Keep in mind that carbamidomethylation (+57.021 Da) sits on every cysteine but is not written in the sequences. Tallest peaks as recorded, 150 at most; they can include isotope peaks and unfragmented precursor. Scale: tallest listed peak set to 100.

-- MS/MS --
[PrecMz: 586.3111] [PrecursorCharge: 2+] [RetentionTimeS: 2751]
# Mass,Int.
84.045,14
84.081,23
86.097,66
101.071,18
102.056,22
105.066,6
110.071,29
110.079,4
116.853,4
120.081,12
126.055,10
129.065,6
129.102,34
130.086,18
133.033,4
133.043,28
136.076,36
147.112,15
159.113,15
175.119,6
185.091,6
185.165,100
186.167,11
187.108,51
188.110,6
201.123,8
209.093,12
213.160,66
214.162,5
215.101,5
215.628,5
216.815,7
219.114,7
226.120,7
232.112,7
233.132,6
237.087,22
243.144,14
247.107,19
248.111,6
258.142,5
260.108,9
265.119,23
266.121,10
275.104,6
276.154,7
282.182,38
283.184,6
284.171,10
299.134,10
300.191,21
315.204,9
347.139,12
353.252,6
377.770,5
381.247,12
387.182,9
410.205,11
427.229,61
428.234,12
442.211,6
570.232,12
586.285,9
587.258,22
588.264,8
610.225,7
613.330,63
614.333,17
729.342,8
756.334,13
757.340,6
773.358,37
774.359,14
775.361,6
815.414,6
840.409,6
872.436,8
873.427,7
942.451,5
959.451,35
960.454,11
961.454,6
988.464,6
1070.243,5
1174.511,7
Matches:
#1 VLSVCPSNKPA | 99%
Calculated mass: 1170.6067 Da
Error: +0.8 ppm
Bonds covered: 6 of 10
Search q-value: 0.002
From protein: Junction plakoglobin (JUP, P14923)
Precursor neutral mass: 1170.608 Da
Termini: one end was not made by the enzyme
Residues the ladder does not order: V1-L2, P6-N8, P10-A11
Matched peaks:
| m/z | ion |
|---|---|
| 185.165 | a2 |
| 86.097 | immonium L/I |
| 213.160 | b2 |
| 613.330 | y6 |
| 427.229 | internal-PSNK |
| 187.108 | y2 |
| 282.182 | b3-18 |
| 773.358 | y7 |
| 959.451 | y9 |
| 133.043 | immonium C(cam) |
| 84.081 | immonium K-17 |
| 300.191 | b3 |
| 614.333 | y6 13C |
| 774.359 | y7 13C |
| 243.144 | internal-NK |
| 756.334 | y7-17 |
| 381.247 | b4-18 |
| 347.139 | internal-SVC |
| 428.234 | internal-PSNK 13C |
| 186.167 | a2 13C |
| 960.454 | y9 13C |
| 299.134 | internal-PSN |
| 315.204 | y3 |
| 260.108 | internal-VC |
| 387.182 | y7^2+ |
| 201.123 | internal-LS |
| 872.436 | y8 |
| 232.112 | internal-VC-28 |
| 775.361 | y7 13C2 |
| 188.110 | y2 13C |
| 283.184 | b3-18 13C |
| 185.091 | internal-PS |
| 757.340 | y7-17 13C |
| 961.454 | y9 13C2 |
| 214.162 | b2 13C |
| 942.451 | y9-17 |

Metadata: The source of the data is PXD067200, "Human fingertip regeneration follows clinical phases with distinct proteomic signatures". This sample is of Homo sapiens origin. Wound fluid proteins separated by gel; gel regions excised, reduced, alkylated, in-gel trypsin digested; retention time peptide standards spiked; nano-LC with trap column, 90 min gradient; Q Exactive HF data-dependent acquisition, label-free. Experimental condition: material: wound fluid; clinical group: fingertip amputation wound; treatment: silicone finger cap. The protease used was trypsin. Data acquired on Q Exactive HF.